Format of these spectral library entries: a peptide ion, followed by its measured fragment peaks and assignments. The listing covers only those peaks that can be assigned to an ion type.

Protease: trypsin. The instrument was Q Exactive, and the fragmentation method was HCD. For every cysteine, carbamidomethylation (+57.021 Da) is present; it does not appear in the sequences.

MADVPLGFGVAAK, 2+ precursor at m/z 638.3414
104.053(21%) M immonium;
120.081(100%) F immonium;
129.103(13%) y1-18;
130.087(7%) y1-17;
147.113(14%) y1;
169.134(7%) int. VP-28;
175.090(14%) a2;
183.150(8%) int. PL-28;
197.128(6%) int. VP;
200.139(9%) y2-18;
201.124(6%) y2-17;
203.085(16%) b2;
211.144(5%) int. PL;
228.134(5%) int. GVA;
318.113(70%) b3;
389.187(17%) a4;
417.176(4%) b4;
430.258(7%) y9^2;
445.276(6%) y5;
571.327(6%) int. PLGFGV;
649.370(13%) y7;
762.450(5%) y8;
859.506(67%) y9;
1073.600(6%) y11
Reliability: 0.99

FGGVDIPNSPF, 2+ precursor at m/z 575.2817
120.081(65%) F immonium;
205.097(12%) b2;
262.119(15%) b3;
263.139(100%) y2;
281.126(7%) int. PNS-18;
299.135(49%) int. PNS;
329.147(10%) int. GGVD;
332.161(13%) y3-18;
350.171(28%) y3;
458.204(10%) b5-18;
476.214(27%) b5;
543.262(7%) y5-18;
561.267(33%) y5;
589.300(6%) b6
Reliability: 0.99

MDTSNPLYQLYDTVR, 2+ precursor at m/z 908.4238
101.072(5%) Q immonium;
104.053(4%) M immonium;
136.076(30%) Y immonium;
175.119(17%) y1;
183.149(10%) int. PL-28;
201.124(9%) int. TV;
211.144(9%) int. PL;
217.082(4%) int. DT;
247.076(12%) b2;
348.120(14%) b3;
375.236(11%) y3;
417.146(11%) b4-18;
490.262(8%) y4;
629.221(4%) b6-17;
634.346(16%) y10^2;
653.328(21%) y5;
766.410(24%) y6;
894.471(30%) y7;
1057.532(46%) y8;
1170.613(13%) y9;
1267.671(100%) y10;
1381.693(9%) y11
Reliability: 0.90

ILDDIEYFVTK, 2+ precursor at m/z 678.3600
102.056(8%) E immonium;
120.081(47%) F immonium;
129.103(10%) y1-18;
130.087(8%) y1-17;
136.076(26%) Y immonium;
147.113(13%) y1;
173.128(6%) int. VT-28;
183.112(5%) int. VT-18;
199.181(100%) a2;
201.124(13%) int. VT;
215.139(7%) int. IE-28;
227.176(34%) b2;
229.120(8%) int. LD;
243.132(6%) int. IE;
248.161(17%) y2;
342.200(7%) b3;
344.145(16%) int. LDD;
347.230(12%) y3;
440.182(6%) int. EYF;
457.230(11%) b4;
473.190(11%) int. DDIE;
494.300(15%) y4;
657.360(20%) y5;
786.405(23%) y6;
899.492(14%) y7;
1014.514(20%) y8;
1129.544(76%) y9;
1242.625(24%) y10
Reliability: 0.99